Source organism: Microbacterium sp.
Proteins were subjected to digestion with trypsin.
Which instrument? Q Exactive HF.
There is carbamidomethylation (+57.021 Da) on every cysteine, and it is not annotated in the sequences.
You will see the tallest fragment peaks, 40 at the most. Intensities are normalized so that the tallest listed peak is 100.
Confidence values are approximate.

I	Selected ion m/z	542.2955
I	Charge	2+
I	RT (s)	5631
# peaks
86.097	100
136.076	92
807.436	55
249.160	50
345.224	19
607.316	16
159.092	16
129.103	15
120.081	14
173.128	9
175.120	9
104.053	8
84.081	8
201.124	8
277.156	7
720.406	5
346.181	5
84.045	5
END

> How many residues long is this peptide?
Peptide length = 9 residues.

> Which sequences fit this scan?
  YLSLFDLGR | very strong, 99%

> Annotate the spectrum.
86.097 = L/I immonium, 120.081 = F immonium, 136.076 = Y immonium, 173.128 = int LS-CO, 175.120 = y1, 201.124 = int LS, 249.160 = a2, 277.156 = b2, 345.224 = y3, 346.181 = b3-H2O, 607.316 = y5, 720.406 = y6, 807.436 = y7

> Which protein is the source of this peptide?
4-hydroxybenzoyl-CoA thioesterase (DC432_12590, A0A2T7WAJ6, Microbacterium testaceum), residues 52 to 60; number of other genes with the same peptide: 5.

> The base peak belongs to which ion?
m/z 86.097 corresponds to L/I immonium, i.e. the immonium ion of leucine or isoleucine.

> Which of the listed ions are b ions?
b2.

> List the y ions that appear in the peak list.
y1, y3, y5, y6 and y7.